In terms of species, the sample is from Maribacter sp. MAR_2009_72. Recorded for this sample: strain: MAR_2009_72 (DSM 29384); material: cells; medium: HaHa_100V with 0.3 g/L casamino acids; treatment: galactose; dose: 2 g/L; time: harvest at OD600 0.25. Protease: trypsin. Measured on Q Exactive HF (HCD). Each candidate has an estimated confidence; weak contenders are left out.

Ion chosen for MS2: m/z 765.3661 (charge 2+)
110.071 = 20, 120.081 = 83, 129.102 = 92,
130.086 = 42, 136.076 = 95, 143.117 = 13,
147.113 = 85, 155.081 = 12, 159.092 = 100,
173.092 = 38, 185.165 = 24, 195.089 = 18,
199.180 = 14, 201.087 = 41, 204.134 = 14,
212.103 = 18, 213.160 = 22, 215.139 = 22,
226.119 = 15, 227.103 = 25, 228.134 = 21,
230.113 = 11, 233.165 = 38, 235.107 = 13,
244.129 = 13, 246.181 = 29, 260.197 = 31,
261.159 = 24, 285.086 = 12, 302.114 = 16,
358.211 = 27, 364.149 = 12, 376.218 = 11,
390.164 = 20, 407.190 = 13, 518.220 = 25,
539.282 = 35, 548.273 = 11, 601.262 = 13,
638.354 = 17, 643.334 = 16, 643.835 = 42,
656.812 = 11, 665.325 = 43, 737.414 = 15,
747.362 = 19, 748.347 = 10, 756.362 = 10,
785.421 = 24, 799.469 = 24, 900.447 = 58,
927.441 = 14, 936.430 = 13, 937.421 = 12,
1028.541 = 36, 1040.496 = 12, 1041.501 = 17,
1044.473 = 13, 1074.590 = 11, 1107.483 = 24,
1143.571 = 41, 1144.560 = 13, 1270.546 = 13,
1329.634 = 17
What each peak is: 147.113 = y(1) +K, 260.197 = y(2) +L, 638.354 = y(5) +TNY, 785.421 = y(6) +F, 900.447 = y(7) +D, 1028.541 = y(8) +K, 1143.571 = y(9) +D, 1329.634 = y(10) +W, 665.325 = y(10)²⁺, 201.087 = b(2) +AE, 1107.483 = b(9), 1270.546 = b(10) +Y, 129.102 = y(1)-H2O, 130.086 = y(1)-NH3, 656.812 = y(10)-NH3²⁺, 173.092 = a(2), 756.362 = parent-H2O²⁺, 244.129 = DK internal, 302.114 = WD internal, 364.149 = DFT internal, 120.081 = imm. F, 136.076 = imm. Y, 159.092 = imm. W
Peptide: AEWDKDFTNYLK
Match confidence: near certain
Elemental formula: C71H100N16O22
Bond coverage: 9 of 11
Order not shown by the fragments: A1-E2, T8-N9